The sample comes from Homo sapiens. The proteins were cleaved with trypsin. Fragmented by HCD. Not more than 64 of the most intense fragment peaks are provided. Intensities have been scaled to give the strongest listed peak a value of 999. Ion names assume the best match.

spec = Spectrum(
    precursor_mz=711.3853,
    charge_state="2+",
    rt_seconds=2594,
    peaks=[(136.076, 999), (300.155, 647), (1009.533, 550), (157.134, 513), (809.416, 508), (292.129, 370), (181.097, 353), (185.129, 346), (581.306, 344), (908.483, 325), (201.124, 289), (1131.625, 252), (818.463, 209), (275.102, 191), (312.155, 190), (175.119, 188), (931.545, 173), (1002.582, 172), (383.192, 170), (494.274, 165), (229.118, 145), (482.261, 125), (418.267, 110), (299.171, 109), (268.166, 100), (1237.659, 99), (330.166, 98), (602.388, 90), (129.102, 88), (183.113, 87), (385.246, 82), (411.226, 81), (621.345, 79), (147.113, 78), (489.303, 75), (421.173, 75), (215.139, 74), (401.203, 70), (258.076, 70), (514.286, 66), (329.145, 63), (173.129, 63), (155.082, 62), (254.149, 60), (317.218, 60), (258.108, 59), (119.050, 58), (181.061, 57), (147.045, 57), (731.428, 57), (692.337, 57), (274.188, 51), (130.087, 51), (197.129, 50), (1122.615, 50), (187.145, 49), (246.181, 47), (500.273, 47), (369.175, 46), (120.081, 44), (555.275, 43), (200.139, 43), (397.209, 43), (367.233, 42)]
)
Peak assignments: 136.08 is immonium Y, 300.16 is b3, 1009.53 is y9, 157.13 is a2, 809.42 is y7, 185.13 is b2, 581.31 is y5, 908.48 is y8, 201.12 is int. TV, 312.16 is int. N[Deamidated]IT-H2O, 175.12 is y1, 494.27 is y4, 229.12 is int. IN[Deamidated], 330.17 is int. N[Deamidated]IT, 183.11 is int. TV-H2O, 215.14 is int. IT, 514.29 is b5, 173.13 is int. TV-CO, 692.34 is y6-H2O, 274.19 is y2, 197.13 is int. IT-H2O, 1122.62 is y10, 187.15 is int. IT-CO
Hits:
* AIN[Deamidated]ITVVESGYVR | 0.99
Modifications: deamidation on N3
Calculated mass: 1420.7562 Da
Mass error: -0.1 ppm
Explained intensity: 58%
Backbone bonds with an ion: 9 of 12
Protein: Platelet-derived growth factor receptor beta (PDGFRB, P09619)
Protein's organism: Homo sapiens
Neutral mass: 1420.756 Da